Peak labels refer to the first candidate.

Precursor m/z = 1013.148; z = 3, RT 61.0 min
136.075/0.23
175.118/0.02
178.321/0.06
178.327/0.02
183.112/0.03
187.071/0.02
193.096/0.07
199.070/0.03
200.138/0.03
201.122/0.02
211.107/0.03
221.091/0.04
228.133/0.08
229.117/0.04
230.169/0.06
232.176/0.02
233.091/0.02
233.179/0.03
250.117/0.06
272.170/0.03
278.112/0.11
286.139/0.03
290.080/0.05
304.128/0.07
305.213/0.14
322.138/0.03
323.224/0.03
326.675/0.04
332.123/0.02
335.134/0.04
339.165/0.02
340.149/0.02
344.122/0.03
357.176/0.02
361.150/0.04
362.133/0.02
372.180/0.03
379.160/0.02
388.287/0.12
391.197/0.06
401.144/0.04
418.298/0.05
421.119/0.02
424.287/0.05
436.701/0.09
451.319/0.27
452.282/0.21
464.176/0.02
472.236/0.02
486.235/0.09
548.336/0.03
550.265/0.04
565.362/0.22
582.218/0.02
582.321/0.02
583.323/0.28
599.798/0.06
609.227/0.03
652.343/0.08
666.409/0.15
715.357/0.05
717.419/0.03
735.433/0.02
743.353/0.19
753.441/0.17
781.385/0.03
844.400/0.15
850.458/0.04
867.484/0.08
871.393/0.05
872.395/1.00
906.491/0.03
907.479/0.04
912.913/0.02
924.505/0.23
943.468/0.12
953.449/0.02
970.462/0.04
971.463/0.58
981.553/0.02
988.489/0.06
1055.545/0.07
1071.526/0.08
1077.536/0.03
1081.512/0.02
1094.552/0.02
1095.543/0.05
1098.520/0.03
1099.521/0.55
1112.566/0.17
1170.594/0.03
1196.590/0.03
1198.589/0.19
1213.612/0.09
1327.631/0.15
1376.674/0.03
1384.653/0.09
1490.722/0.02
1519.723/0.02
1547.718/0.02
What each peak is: {"y1 +K[TMTpro]": 451.319, "y2 +N": 565.362, "y3 +T": 666.409, "y4 +S": 753.441, "y5 +N": 867.484, "y6 +G": 924.505, "y7 +M": 1055.545, "y8 +G": 1112.566, "y9 +T": 1213.612, "y10 +Y": 1376.674, "y11 +N": 1490.722, "b1 +[TMTpro]-F": 452.282, "b2 +M": 583.323, "b3 +C[Carbamidomethyl]": 743.353, "b4 +E": 872.395, "b5 +V": 971.463, "b6 +Q": 1099.521, "b7 +V": 1198.589, "b8 +E": 1327.631, "b9 +G": 1384.653, "b10 +Y": 1547.718, "y2-17": 548.336, "y4-18": 735.433, "y5-17": 850.458, "y6-18": 906.491, "y6-17": 907.479, "y8-18": 1094.552, "y8-17": 1095.543, "y9-17": 1196.590, "b5-18": 953.449, "b6-18": 1081.512, "a1": 424.287, "a3": 715.357, "a4": 844.400, "a5": 943.468, "a6": 1071.526, "a7": 1170.594, "a10": 1519.723, "int EG": 187.071, "int GY-28": 193.096, "int VQ-28": 200.138, "int EV-28": 201.122, "int EV-18": 211.107, "int GY": 221.091, "int VQ": 228.133, "int EV": 229.117, "int YN-28": 250.117, "int YN": 278.112, "int VEG": 286.139, "int C[Carbamidomethyl]E": 290.080, "int YTG-18": 304.128, "int YTG": 322.138, "int GYN": 335.134, "int EVQ-18": 339.165, "int EVQ": 357.176, "int NYT-18": 361.150, "int NYT": 379.160, "int MC[Carbamidomethyl]E": 421.119, "int EGYN": 464.176, "Imm-Y": 136.075, "cleaved tag": 305.213}
Likeliest peptide: [TMTpro]-FMC[Carbamidomethyl]EVQVEGYNYTGMGNSTNK[TMTpro]
Probability: 99%
Could also be: none in contention
Molecular formula: C118[13C]14H203N29[15N]4O42S3
Calculated mass: 3036.4277 Da
Intensity explained: 82%
Bonds covered: 20 of 20
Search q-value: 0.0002
From protein: ATP-dependent RNA helicase A (DHX9, Q08211)
Location: 34-54

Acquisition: Sample from Homo sapiens. Recorded for this sample: strain: SK-N-BE(2)C; material: cells; medium: DMEM with 10% fetal bovine serum; mixed conditions: Regorafenib vs DMSO vehicle, DHODH shRNA knockdown vs LacZ control; fraction: fraction 7. The digestion used trypsin. Acquired on Orbitrap Fusion Lumos with HCD.